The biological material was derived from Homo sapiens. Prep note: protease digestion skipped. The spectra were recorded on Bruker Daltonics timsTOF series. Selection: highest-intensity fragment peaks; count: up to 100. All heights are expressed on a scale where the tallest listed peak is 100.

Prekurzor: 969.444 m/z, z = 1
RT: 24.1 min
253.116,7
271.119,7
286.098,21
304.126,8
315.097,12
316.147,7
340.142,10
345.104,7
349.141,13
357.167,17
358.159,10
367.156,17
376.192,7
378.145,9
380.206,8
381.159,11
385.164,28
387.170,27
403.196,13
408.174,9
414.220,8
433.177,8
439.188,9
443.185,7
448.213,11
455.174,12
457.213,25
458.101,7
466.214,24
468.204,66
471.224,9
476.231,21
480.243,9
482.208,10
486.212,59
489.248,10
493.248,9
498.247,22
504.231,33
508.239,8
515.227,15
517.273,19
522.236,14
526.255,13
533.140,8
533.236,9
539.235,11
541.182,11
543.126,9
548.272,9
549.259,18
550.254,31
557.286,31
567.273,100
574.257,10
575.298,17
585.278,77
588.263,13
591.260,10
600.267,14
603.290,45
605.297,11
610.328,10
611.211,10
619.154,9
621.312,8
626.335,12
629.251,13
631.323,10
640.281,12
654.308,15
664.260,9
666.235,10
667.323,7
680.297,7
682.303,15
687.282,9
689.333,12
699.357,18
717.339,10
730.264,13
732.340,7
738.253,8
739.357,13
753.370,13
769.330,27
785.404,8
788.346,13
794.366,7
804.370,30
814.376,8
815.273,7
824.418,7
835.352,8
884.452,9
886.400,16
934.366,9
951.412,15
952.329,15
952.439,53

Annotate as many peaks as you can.
y_2 = 253.12 | y_3 = 367.16 | y_4 = 466.21 | y_5 = 567.27 | y_7 = 753.37 | b_4 = 403.20 | b_5 = 504.23 | b_6 = 603.29 | b_7 = 717.34 | b_8 = 804.37 | y_4-18 = 448.21 | y_5-18 = 549.26 | y_5-17 = 550.25 | b_4-18 = 385.16 | b_5-18 = 486.21 | b_6-18 = 585.28 | a_5 = 476.23 | a_6 = 575.30 | a_7 = 689.33 | precursor-18 = 951.41 | precursor-17 = 952.44 | internal-ESV = 316.15

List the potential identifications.
SESVTVNSF
Probability: 0.99